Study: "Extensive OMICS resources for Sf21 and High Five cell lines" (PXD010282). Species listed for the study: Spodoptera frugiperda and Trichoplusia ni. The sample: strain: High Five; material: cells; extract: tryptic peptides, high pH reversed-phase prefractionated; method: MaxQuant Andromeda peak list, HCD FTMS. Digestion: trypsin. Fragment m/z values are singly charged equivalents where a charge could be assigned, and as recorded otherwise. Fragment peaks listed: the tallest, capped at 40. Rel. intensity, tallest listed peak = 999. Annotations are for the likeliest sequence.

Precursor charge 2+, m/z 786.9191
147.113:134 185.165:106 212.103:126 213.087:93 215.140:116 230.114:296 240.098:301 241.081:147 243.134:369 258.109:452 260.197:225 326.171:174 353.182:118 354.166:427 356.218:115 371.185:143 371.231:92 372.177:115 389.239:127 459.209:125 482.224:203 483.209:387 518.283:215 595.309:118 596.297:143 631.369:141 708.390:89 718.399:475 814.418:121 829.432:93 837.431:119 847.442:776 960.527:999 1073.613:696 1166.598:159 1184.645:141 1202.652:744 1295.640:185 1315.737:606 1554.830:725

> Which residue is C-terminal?
Lysine, written K.

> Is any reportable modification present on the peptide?
No reportable modification.

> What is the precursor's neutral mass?
First m/z − 1.00728, then × 2: 1571.824 Da.

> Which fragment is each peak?
ion	m/z
y1	147.11
y2	260.20
y3	389.24
y4	518.28
y5	631.37
y6	718.40
y7	847.44
y8	960.53
y9	1073.61
y10	1202.65
y11	1315.74
b2	258.11
y3-H2O	371.23
y7-H2O	829.43
y10-H2O	1184.65
b2-H2O	240.10
b2-NH3	241.08
b3-H2O	353.18
b3-NH3	354.17
b4-H2O	482.22
b4-NH3	483.21
b5-H2O	595.31
b5-NH3	596.30
b6-H2O	708.39
b7-H2O	837.43
b10-H2O	1166.60
b11-H2O	1295.64
a2	230.11
int EI-CO	215.14
int EI	243.13
int IEL	356.22
int EIE	372.18
int ESLE	459.21

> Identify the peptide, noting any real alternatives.
QEIELLESLEELK - 99%

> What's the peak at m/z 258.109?
Assignment for m/z 258.109: b2, i.e. the first 2 residues (QE), charge 1+.

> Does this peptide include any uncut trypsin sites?
Zero missed sites.

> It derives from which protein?
Splicing factor YJU2 (LOC113508139, A0A7E5X164, Trichoplusia ni), residues 146 to 158.